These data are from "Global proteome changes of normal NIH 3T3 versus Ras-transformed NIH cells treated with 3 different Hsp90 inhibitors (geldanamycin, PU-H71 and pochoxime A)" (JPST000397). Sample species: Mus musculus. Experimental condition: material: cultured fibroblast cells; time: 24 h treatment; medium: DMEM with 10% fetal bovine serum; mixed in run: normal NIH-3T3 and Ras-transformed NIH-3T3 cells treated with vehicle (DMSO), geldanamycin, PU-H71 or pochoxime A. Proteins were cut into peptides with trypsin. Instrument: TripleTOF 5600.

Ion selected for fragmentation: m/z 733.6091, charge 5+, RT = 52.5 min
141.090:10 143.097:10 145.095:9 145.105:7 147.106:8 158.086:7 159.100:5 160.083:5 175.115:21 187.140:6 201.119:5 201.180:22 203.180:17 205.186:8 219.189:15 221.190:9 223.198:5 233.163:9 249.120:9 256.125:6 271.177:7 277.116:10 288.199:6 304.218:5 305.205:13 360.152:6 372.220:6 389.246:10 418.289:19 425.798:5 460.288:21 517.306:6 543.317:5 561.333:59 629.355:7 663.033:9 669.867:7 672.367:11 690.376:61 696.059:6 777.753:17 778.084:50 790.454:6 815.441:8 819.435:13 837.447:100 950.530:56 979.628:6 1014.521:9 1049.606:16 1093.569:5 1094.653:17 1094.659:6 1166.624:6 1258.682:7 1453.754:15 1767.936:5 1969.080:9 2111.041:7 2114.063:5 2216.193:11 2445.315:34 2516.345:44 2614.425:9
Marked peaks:
  175.115 y1
  249.120 int(FE-28)
  271.177 y2-17
  277.116 int(FE)
  288.199 y2
  372.220 y3-17
  389.246 y3
  418.289 b1
  425.798 b2(2+)
  460.288 y4
  543.317 y5-18
  561.333 y5
  629.355 b8(3+)
  663.033 b9(3+)
  669.867 b6(2+)
  672.367 y6-18
  690.376 y6
  696.059 b10(3+)
  778.084 b12(3+)
  819.435 y7-18
  837.447 y7
  950.530 y8
  979.628 b3
  1049.606 y9
  1094.659 b4
  1166.624 b12(2+)
  1258.682 b14(2+)
  1453.754 b7
  1969.080 b9-18
  2445.315 b13
  2516.345 b14
Assignment: (+304.21)-IK(+304.21)EDEDDK(+304.21)TVMDLAVVLFETATLR (confidence 0.99)
PTMs: an iTRAQ 8-plex tag on the N-terminus, an iTRAQ 8-plex tag on K2 and an iTRAQ 8-plex tag on K8; Elemental formula: C141[13C]21H271N38[15N]3O51S; Theoretical neutral mass: 3663.0209 Da; Explained intensity: 69%; Bonds covered: 21 of 23; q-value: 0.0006; Source protein: Endoplasmin (Hsp90b1, P08113); Location: 701-724; Species: Mus musculus